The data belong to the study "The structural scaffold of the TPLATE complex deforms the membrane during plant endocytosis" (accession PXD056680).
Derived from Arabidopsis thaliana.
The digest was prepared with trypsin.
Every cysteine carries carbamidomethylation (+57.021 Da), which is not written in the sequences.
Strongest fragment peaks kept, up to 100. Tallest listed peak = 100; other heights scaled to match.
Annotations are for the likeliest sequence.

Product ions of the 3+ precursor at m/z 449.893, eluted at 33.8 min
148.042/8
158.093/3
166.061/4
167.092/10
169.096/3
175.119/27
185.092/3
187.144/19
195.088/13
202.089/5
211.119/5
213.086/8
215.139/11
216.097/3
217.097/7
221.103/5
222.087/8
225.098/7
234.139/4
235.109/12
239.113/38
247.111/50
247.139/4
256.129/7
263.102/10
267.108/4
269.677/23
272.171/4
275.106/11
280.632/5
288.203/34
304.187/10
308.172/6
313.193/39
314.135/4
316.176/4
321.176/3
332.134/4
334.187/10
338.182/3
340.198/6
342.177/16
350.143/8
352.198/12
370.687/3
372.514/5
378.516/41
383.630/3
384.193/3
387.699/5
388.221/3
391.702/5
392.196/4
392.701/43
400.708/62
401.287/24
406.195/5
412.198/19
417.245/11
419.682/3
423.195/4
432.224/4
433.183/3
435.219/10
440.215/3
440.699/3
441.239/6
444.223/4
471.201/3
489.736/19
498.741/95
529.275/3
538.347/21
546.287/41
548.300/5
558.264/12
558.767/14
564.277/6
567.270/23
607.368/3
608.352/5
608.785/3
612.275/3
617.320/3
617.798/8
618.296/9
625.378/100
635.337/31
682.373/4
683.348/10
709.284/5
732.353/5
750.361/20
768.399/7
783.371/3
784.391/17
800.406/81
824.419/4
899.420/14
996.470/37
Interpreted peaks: 498.741 (y_8 2+) | 392.701 (y_6 2+) | 378.516 (y_9 3+) | 546.287 (y_4) | 996.470 (y_8) | 288.203 (y_2) | 175.119 (y_1) | 567.270 (y_9 2+) | 489.736 (y_8-H2O 2+) | 412.198 (y_10 3+) | 187.144 (a_2) | 784.391 (y_6) | 342.177 (y_5 2+) | 899.420 (y_7) | 558.767 (y_9-H2O 2+ 13C) | 558.264 (y_9-H2O 2+) | 352.198 (b_3) | 417.245 (y_3) | 215.139 (b_2) | 683.348 (y_5) | 334.187 (b_3-H2O) | 618.296 (y_10 2+ 13C) | 617.798 (y_10 2+) | 564.277 (b_5) | 314.135 (internal PDT) | 158.093 (y_1-NH3) | 608.785 (y_10-H2O 2+)
Proposed sequence: ITHPDTHEELR
Confidence: 0.99
Alternative assignments: none
Mods: none | Molecular formula: C57H90N18O20 | Monoisotopic mass: 1346.6579 Da